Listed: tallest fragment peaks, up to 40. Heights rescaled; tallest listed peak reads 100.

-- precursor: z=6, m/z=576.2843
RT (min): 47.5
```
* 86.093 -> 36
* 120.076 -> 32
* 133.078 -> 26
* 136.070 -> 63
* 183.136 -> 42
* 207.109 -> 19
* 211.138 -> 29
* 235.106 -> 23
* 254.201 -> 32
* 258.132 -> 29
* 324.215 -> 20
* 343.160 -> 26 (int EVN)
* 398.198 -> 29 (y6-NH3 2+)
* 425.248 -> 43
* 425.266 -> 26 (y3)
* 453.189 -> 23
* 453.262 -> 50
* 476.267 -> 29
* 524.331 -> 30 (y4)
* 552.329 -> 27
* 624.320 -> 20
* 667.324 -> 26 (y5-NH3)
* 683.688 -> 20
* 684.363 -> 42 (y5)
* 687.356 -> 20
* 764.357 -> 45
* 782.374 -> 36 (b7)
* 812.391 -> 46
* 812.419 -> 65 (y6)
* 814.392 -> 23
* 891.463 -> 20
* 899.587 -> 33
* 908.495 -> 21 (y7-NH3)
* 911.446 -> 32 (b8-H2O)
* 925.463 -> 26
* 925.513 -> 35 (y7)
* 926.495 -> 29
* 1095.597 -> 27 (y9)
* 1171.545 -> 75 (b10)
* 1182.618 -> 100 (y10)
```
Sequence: APHFLESFQNYAPLLEVNEASGLLQC(cam)VHLR (confidence 90%)
PTMs: carbamidomethylation on C26
Chemical formula: C156H238N42O45S
Precursor mass error: -21.0 ppm
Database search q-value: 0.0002
Organism: Helicobacter pylori

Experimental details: The sample: organism: Helicobacter pylori. Digestion: trypsin.